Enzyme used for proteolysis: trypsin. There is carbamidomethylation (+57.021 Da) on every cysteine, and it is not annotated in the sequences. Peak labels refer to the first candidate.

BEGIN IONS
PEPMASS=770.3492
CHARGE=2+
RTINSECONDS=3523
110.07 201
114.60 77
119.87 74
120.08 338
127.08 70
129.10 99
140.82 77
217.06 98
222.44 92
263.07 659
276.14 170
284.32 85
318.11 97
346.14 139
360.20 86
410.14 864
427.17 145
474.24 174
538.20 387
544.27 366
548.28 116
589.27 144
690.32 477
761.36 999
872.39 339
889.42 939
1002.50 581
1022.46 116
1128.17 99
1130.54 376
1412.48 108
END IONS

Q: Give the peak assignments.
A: 120.08 is immonium F, 263.07 is b(2), 276.14 is int. FQ, 346.14 is b(3)-CH4SO, 360.20 is y(3), 410.14 is b(3), 474.24 is y(4), 538.20 is b(4), 589.27 is y(5), 690.32 is y(6), 761.36 is y(7), 872.39 is y(8)-NH3, 889.42 is y(8), 1002.50 is y(9), 1130.54 is y(10)

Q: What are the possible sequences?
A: M(ox)DFQLQATDNNAR [99%]